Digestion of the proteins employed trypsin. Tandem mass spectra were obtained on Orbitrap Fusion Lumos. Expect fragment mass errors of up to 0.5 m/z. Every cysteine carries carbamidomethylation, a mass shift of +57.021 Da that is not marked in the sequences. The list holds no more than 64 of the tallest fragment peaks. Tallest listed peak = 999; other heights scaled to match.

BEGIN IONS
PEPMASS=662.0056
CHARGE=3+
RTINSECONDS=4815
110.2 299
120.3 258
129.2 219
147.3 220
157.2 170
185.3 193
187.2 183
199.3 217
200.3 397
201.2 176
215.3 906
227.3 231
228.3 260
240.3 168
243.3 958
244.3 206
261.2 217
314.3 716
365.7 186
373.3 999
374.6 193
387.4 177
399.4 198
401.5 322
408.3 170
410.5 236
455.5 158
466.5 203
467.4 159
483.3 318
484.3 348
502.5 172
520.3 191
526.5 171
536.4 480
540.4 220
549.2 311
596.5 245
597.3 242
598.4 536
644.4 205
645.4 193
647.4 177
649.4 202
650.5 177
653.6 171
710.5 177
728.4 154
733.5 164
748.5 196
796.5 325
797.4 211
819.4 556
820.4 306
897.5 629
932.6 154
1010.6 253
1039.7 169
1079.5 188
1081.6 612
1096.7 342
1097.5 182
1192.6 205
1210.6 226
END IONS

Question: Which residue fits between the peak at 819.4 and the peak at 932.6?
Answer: Observed difference: 113.2. Matching residue: leucine or isoleucine (L/I). Residue mass: 113.1.

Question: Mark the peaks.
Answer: 147.3 y1 +K, 261.2 y2 +N, 408.3 y3 +M[+15.9949], 399.4 y6(2+) +M[+15.9949]EL, 647.4 b5, 748.5 b6 +T, 374.6 b6(2+), 819.4 b7 +A, 410.5 b7(2+), 932.6 b8 +I, 502.5 b9(2+) +A, 243.3 y2-H2O, 129.2 a1 or y1-H2O, 120.3 imm(F), 820.4 b7 13C

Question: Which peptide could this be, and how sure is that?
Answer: RQTFNTAIAAIM[+15.9949]ELM[+15.9949]NK, very strong, 99%

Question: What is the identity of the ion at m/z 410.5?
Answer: What appears at m/z 410.5 is b7(2+), namely the first 7 residues (RQTFNTA), charge 2+.

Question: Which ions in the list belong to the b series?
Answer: b5, b6, b7, b8 and b9.

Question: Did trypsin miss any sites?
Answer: Yes, 1; the enzyme did not cut after R1.

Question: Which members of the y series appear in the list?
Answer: y1, y2, y3 and y6.